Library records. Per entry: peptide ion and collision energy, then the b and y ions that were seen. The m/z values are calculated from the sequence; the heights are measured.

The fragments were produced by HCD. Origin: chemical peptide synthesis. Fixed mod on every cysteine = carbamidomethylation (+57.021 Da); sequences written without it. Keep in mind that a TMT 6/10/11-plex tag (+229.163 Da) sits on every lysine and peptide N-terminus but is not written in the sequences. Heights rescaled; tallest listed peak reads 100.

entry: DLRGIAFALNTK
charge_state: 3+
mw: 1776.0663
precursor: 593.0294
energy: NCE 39
mzs: [239.165, 307.695, 336.206, 345.197, 352.729, 376.276, 392.748, 428.266, 458.281, 477.323, 501.800, 537.319, 591.366, 593.861, 614.382, 650.882, 660.404, 671.404, 701.406, 704.450, 716.945, 775.488, 784.488, 855.525, 922.556, 993.593, 1002.593, 1073.630, 1163.699, 1186.715, 1300.757]
intensities: [2, 19, 11, 52, 1, 47, 9, 26, 6, 55, 48, 68, 100, 38, 3, 32, 3, 2, 8, 33, 78, 23, 3, 5, 8, 4, 5, 9, 3, 3, 2]
assignment: ["y2 2+", "b3 2+", "b4 2+", "b1", "y4 2+", "y1", "b5 2+", "b6 2+", "b2", "y2", "b7 2+", "b8 2+", "y3", "b9 2+", "b3", "b10 2+", "y10 2+", "b4", "b11 2+", "y4", "y11 2+", "y5", "b5", "b6", "y6", "y7", "b7", "b8", "y9", "b9", "b10"]

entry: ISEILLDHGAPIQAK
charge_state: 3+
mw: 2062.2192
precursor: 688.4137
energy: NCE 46
mzs: [343.254, 376.276, 393.258, 430.286, 447.313, 559.329, 575.371, 575.837, 604.348, 639.872, 672.413, 688.456, 785.497, 856.545, 898.581, 913.567, 1013.608, 1150.667]
intensities: [45, 41, 2, 17, 38, 100, 35, 9, 9, 1, 85, 51, 84, 3, 14, 5, 57, 1]
assignment: ["b1", "y1", "y5 2+", "b2", "y2", "b3", "y3", "b8 2+", "b9 2+", "y10 2+", "b4", "y4", "b5", "y6", "b6", "y7", "b7", "b8"]

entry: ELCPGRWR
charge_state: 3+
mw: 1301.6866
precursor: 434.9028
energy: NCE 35
mzs: [175.119, 259.153, 287.664, 336.190, 359.213, 361.198, 416.206, 471.755, 472.297, 472.748, 632.328, 671.374, 786.402, 831.404, 944.488]
intensities: [44, 2, 2, 23, 97, 23, 12, 26, 100, 46, 24, 11, 3, 2, 1]
assignment: ["y1", "y3 2+", "y4 2+", "y5 2+", "b1", "y2", "y6 2+", "b6 2+", "b2", "y7 2+", "b3", "y5", "b5", "y6", "y7"]

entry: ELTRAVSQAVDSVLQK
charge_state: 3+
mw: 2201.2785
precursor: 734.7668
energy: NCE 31
mzs: [309.213, 359.213, 365.226, 376.276, 450.279, 493.795, 504.334, 557.825, 593.343, 617.418, 642.877, 700.391, 743.907, 793.441, 803.519, 849.983, 866.002, 899.551, 914.012, 918.546, 922.544, 1017.614, 1088.651, 1185.679, 1284.747, 1303.742, 1399.774, 1585.875, 1698.959]
intensities: [3, 3, 3, 25, 2, 2, 32, 8, 15, 43, 25, 100, 32, 38, 45, 29, 3, 2, 16, 20, 8, 5, 4, 4, 3, 2, 4, 3, 2]
assignment: ["y3 2+", "b1", "b4 2+", "y1", "b6 2+", "b7 2+", "y2", "b8 2+", "b9 2+", "y3", "b10 2+", "b11 2+", "b12 2+", "b13 2+", "y5", "b14 2+", "y14 2+", "b6", "b15 2+", "y6", "y15 2+", "y7", "y8", "b9", "b10", "y10", "b11", "b13", "b14"]

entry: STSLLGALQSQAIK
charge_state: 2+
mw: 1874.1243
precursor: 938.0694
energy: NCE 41
mzs: [317.202, 376.276, 418.250, 489.360, 505.282, 560.397, 618.366, 688.456, 731.450, 775.488, 788.472, 859.509, 903.546, 972.593, 1016.630, 1087.667, 1100.651, 1144.689, 1187.683, 1257.773, 1315.742, 1386.779, 1457.889, 1499.863]
intensities: [34, 94, 30, 38, 100, 36, 88, 12, 49, 27, 68, 64, 12, 22, 9, 4, 13, 12, 5, 4, 4, 4, 1, 1]
assignment: ["b1", "y1", "b2", "y2", "b3", "y3", "b4", "y4", "b5", "y5", "b6", "b7", "y6", "b8", "y7", "y8", "b9", "y9", "b10", "y10", "b11", "b12", "y12", "b13"]

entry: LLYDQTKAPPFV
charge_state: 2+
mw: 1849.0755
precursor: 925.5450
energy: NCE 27
mzs: [343.254, 362.207, 456.338, 459.260, 530.297, 619.402, 660.900, 696.419, 734.429, 744.945, 754.422, 793.471, 862.487, 867.006, 887.555, 963.535, 988.603, 1116.661, 1231.688, 1320.793, 1391.830, 1394.752, 1507.836]
intensities: [16, 5, 16, 100, 6, 7, 21, 86, 25, 24, 1, 2, 5, 29, 5, 4, 3, 13, 3, 6, 34, 4, 3]
assignment: ["b1", "y3", "b2", "y4", "y5", "b3", "b7 2+", "b8 2+", "b4", "b9 2+", "y11 2+", "b10 2+", "b5", "b11 2+", "y6", "b6", "y7", "y8", "y9", "b7", "b8", "y10", "y11"]

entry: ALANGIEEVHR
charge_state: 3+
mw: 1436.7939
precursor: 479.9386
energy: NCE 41
mzs: [156.593, 175.119, 206.127, 301.207, 312.178, 411.246, 414.291, 485.328, 540.289, 599.371, 656.393, 669.331, 769.477, 782.416, 839.437, 898.520]
intensities: [8, 64, 2, 54, 26, 33, 98, 100, 34, 55, 92, 75, 4, 4, 6, 2]
assignment: ["y2 2+", "y1", "y3 2+", "b1", "y2", "y3", "b2", "b3", "y4", "b4", "b5", "y5", "b6", "y6", "y7", "b7"]

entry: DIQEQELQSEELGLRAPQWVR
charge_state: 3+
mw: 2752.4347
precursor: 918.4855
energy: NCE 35
mzs: [175.119, 274.187, 343.193, 345.197, 456.762, 458.281, 460.267, 513.304, 541.815, 586.340, 588.325, 598.357, 662.878, 685.378, 715.382, 727.399, 756.415, 770.915, 834.944, 843.441, 891.487, 956.008, 972.484, 999.521, 1020.037, 1035.039, 1084.558, 1085.568, 1147.595, 1148.588, 1195.706, 1205.130, 1213.626, 1240.635, 1290.169, 1300.658, 1324.748, 1429.701, 1558.743]
intensities: [100, 8, 2, 94, 3, 39, 7, 2, 6, 42, 2, 34, 20, 24, 28, 3, 22, 6, 4, 20, 16, 5, 32, 6, 12, 4, 9, 15, 8, 12, 2, 21, 6, 5, 8, 13, 1, 2, 2]
assignment: ["y1", "y2", "y5 2+", "b1", "y7 2+", "b2", "y3", "y8 2+", "y9 2+", "b3", "y4", "y10 2+", "y11 2+", "y5", "b4", "y12 2+", "y6", "y13 2+", "y14 2+", "b5", "y15 2+", "y16 2+", "b6", "b15 2+", "y17 2+", "b16 2+", "y18 2+", "b7", "b18 2+", "y19 2+", "y10", "y20 2+", "b8", "b19 2+", "b20 2+", "b9", "y11", "b10", "b11"]

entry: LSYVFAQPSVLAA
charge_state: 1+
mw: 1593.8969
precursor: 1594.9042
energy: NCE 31
mzs: [343.254, 430.286, 557.329, 593.350, 692.418, 839.486, 910.524, 1038.582, 1135.635, 1222.667, 1321.735, 1434.819, 1505.857]
intensities: [10, 14, 7, 37, 58, 56, 65, 100, 1, 9, 8, 7, 3]
assignment: ["b1", "b2", "y6", "b3", "b4", "b5", "b6", "b7", "b8", "b9", "b10", "b11", "b12"]

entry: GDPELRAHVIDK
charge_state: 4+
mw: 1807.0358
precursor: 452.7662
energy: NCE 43
mzs: [287.192, 376.276, 402.219, 449.253, 484.772, 491.303, 499.271, 553.301, 590.872, 604.387, 628.314, 655.393, 703.455, 741.398]
intensities: [7, 52, 100, 27, 9, 49, 3, 22, 2, 16, 11, 1, 2, 2]
assignment: ["b1", "y1", "b2", "b6 2+", "b7 2+", "y2", "b3", "b8 2+", "y8 2+", "y3", "b4", "y9 2+", "y4", "b5"]

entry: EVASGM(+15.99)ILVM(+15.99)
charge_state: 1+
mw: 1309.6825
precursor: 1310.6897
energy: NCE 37
mzs: [166.053, 265.122, 359.213, 458.281, 529.318, 616.350, 673.372, 820.407, 933.491, 1046.575, 1145.644]
intensities: [8, 6, 77, 74, 73, 53, 100, 58, 27, 18, 3]
assignment: ["y1", "y2", "b1", "b2", "b3", "b4", "b5", "b6", "b7", "b8", "b9"]